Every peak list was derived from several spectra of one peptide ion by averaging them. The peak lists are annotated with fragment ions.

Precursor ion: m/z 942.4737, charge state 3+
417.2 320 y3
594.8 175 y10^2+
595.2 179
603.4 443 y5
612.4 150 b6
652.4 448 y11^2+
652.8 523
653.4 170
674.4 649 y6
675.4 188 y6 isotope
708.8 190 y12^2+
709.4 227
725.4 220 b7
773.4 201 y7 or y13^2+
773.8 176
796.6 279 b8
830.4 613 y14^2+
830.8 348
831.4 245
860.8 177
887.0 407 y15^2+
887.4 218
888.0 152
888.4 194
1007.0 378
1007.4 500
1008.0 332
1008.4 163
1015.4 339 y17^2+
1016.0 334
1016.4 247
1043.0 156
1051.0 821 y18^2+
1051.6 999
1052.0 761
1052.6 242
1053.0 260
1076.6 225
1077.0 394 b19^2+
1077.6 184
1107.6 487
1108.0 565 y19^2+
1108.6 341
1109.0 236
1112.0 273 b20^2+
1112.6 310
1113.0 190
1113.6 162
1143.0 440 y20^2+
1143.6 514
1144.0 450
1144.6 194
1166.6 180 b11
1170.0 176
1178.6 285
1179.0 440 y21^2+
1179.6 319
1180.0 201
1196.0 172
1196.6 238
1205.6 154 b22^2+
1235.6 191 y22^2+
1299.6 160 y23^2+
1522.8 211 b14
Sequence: VEQIAAIAQELNELDYHDVASVNQR
Reliability: 0.99
Modified residues: none
Formula: C121H193N35O43
Explained intensity: 42%
Bonds covered: 15 of 24

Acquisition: The sample is from Danio rerio. Frag. method: CID. Fragments were measured at unit resolution, so match them within 0.5 m/z.